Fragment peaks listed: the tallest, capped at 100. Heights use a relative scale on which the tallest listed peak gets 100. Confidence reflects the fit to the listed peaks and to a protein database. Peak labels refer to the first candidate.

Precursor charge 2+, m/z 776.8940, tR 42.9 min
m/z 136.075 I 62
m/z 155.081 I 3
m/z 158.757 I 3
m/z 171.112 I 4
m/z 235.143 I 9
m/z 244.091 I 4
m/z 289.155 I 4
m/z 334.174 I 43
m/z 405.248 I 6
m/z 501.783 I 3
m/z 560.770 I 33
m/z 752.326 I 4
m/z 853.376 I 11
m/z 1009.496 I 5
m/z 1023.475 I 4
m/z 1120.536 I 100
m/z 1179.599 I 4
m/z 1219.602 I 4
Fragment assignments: 136.075 [imm(Y)], 155.081 [int(PG)], 171.112 [b2], 244.091 [int(NE)], 334.174 [b3], 560.770 [y10(2+)], 752.326 [y6], 853.376 [y7], 1023.475 [y9], 1120.536 [y10], 1219.602 [y11]
Possible sequences:
1. IGYVPGLTNNEYGR, 0.90
PTMs: none | Mass error: +3.4 ppm | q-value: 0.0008 | Source protein: Protein PAM1 (PAM1, P37304) | Species: Saccharomyces cerevisiae | Termini: one end was not made by the enzyme | Order not fixed by the main ion series: I1-G2, G6-L7, N9-R14

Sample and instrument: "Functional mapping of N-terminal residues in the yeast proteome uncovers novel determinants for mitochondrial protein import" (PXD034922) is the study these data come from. Organism(s): Saccharomyces cerevisiae. Recorded for this sample: strain: BY4741; material: cells; genotype: ARD1-protein A tagged; treatment: bait Ard1p (NatA); extract: IgG affinity purification of translating ribosomes (sel-TRAP). The digestion used trypsin. MS2 spectra: HCD, acquired on Q Exactive.